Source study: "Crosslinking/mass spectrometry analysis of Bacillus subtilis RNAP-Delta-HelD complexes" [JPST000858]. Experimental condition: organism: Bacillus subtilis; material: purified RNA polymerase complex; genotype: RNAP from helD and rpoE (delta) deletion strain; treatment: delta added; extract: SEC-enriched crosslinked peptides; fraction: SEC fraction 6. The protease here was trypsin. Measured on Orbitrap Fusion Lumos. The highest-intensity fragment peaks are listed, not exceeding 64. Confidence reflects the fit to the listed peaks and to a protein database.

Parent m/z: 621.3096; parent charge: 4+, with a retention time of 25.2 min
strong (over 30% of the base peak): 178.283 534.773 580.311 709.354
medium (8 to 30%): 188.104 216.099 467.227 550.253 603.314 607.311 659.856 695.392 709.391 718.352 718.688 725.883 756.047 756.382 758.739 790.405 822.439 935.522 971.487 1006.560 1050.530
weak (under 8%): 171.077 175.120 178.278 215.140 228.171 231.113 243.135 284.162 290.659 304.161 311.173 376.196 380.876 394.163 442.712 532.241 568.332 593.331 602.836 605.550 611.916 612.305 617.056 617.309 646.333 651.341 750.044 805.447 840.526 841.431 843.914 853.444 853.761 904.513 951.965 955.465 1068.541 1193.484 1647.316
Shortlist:
1. NTLDKDNTENSDKALLEIYER at M+1 (confidence 0.90)
Mods: none
Theoretical neutral mass: 2480.2031 Da
Matched intensity: 43%
Backbone bonds with an ion: 13 of 20
Residues whose order the peaks leave open: N1-T2, D4-K5, D6-T8, N10-K13
Fragment ions: [(175.120, "y1"), (304.161, "y2"), (467.227, "y3"), (580.311, "y4"), (290.659, "y4²⁺"), (709.354, "y5"), (822.439, "y6"), (935.522, "y7"), (1006.560, "y8"), (725.883, "y12²⁺"), (790.405, "y13²⁺"), (955.465, "y16²⁺"), (718.352, "y18³⁺"), (756.047, "y19³⁺"), (216.099, "b2"), (659.856, "y11-H2O²⁺"), (311.173, "b3-H2O"), (442.712, "b8-H2O²⁺"), (188.104, "a2"), (718.688, "y18³⁺+i"), (756.382, "y19³⁺+i")]